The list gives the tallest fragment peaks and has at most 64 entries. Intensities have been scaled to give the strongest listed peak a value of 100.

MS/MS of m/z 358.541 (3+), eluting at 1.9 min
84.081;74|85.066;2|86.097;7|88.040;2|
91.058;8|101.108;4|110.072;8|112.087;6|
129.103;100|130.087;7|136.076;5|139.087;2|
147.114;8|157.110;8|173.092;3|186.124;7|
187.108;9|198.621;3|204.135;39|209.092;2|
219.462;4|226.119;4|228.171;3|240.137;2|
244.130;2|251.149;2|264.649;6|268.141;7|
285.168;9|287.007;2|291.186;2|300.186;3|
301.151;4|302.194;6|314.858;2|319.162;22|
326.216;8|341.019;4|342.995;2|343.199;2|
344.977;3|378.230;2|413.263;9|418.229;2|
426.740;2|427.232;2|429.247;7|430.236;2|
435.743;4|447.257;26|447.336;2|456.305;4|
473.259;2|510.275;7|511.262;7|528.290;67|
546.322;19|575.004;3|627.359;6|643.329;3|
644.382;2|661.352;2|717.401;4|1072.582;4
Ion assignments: y1 at 147.114, y2 at 204.135, y3 at 319.162, y4 at 447.257, y5 at 546.322, y6 at 661.352, b2 at 285.168, b3 at 413.263, b4 at 528.290, b4^2 at 264.649, b5 at 627.359, b6^2 at 378.230, b7^2 at 435.743, y1-H2O at 129.103, y1-NH3 at 130.087, y2-H2O at 186.124, y2-NH3 at 187.108, y3-H2O at 301.151, y4-H2O at 429.247, b2-NH3 at 268.141, b3-NH3^2 at 198.621, b4-H2O at 510.275, b4-NH3 at 511.262, b7-H2O^2 at 426.740, b7-NH3^2 at 427.232, int(VK) at 228.171, int(KD) at 244.130, int(KDV) at 343.199, immonium K-NH3 at 84.081, immonium D at 88.040, immonium K at 101.108, immonium R-NH3 at 112.087
Best candidate: RQKDVKDGK [99%]
Mods: none; Chemical formula: C44H80N16O15; Calculated monoisotopic mass: 1072.5989 Da; Bonds covered: 7 of 8; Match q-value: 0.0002; Source protein: Small ribosomal subunit protein uS13 (RPS18, P62269); Residues the ladder does not order: R1-Q2

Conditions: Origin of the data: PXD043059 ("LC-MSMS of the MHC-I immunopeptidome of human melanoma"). The sample is from Homo sapiens. Recorded for this sample: extract: MHC class I immunoprecipitated peptides. The experiment did not involve protease digestion of the sample. Instrument of acquisition: orbitrap.